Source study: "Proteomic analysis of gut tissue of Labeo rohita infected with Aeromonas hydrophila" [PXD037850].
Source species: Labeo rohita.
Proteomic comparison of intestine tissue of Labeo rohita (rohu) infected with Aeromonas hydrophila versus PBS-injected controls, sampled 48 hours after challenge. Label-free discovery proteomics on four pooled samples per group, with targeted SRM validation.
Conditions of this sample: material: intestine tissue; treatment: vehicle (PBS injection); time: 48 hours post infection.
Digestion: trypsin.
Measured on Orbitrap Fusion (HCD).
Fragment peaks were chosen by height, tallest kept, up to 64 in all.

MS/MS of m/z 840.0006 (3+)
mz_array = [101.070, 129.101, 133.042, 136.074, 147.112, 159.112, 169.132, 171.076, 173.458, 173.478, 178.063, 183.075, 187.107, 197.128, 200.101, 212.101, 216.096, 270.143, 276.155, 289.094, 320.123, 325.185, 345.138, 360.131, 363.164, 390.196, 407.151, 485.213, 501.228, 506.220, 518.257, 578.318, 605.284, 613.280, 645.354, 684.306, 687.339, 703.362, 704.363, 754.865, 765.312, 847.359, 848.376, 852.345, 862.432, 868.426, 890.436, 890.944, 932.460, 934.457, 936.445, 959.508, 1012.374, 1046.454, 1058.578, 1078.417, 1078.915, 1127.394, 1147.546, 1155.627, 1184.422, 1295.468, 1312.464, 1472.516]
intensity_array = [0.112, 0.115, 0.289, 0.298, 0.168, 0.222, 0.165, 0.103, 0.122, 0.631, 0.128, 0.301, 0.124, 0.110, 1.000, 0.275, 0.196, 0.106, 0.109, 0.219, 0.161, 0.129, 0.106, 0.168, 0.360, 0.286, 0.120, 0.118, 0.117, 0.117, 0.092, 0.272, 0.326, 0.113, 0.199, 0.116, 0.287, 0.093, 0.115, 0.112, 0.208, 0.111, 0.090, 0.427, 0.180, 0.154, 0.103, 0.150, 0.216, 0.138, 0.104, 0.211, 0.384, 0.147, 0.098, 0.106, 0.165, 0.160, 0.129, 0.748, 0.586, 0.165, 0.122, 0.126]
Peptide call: AQYPNLC[Carbamidomethyl]QAC[Carbamidomethyl]QGDC[Carbamidomethyl]SC[Carbamidomethyl]SQNEK
Est. probability: 0.99
PTMs: carbamidomethylation on C7, carbamidomethylation on C10, carbamidomethylation on C14 and carbamidomethylation on C16
Theoretical neutral mass: 2516.9777 Da
Error: +0.9 ppm
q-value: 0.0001
Measured neutral mass: 2516.980 Da
Order not shown by the fragments: A1-Q2, P4-L6, Q8-A9
Annotation: 200.101 b2, 1184.422 y10, 852.345 y7, 1012.374 y8, 363.164 b3, 605.284 y5, 183.075 b2-NH3, 136.074 immonium Y, 133.042 immonium C(cam), 687.339 b6, 390.196 y3, 212.101 int. PN, 289.094 int. C[Carbamidomethyl]Q, 765.312 y6, 216.096 int. SQ, 360.131 int. C[Carbamidomethyl]QA, 147.112 y1, 1078.915 y18²⁺ M+1, 1295.468 y11-NH3, 1127.394 y9, 1046.454 b9, 325.185 int. PNL, 1472.516 y12, 1312.464 y11, 485.213 int. PNLC[Carbamidomethyl], 501.228 y4-NH3, 684.306 int. PNLC[Carbamidomethyl]QA, 129.101 y1-H2O, 101.070 immonium Q, 847.359 b7, 276.155 y2, 1078.417 y18²⁺, 518.257 y4